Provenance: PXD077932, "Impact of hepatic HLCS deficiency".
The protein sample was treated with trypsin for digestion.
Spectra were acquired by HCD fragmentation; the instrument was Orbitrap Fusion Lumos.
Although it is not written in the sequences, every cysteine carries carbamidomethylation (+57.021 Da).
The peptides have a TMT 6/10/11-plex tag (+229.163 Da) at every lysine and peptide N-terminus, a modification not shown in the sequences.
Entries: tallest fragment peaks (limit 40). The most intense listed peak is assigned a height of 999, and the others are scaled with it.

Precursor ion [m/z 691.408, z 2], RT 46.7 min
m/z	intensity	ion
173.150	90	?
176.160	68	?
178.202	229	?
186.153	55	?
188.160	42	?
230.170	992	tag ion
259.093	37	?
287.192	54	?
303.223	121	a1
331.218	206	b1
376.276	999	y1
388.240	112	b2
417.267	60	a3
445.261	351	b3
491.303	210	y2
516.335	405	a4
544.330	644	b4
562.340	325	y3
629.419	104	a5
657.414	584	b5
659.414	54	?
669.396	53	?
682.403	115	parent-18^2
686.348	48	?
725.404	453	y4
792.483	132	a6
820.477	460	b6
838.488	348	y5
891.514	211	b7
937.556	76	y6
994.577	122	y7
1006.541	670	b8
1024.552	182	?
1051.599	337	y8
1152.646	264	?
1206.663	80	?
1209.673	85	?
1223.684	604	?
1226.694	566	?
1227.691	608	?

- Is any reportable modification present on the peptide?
  No reportable modification.

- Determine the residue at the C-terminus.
  Residue: lysine (K).

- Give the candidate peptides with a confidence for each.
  {"TGGVLYADK": "near certain, 99%"}

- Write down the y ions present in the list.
  y1, y2, y3, y4, y5, y6, y7 and y8.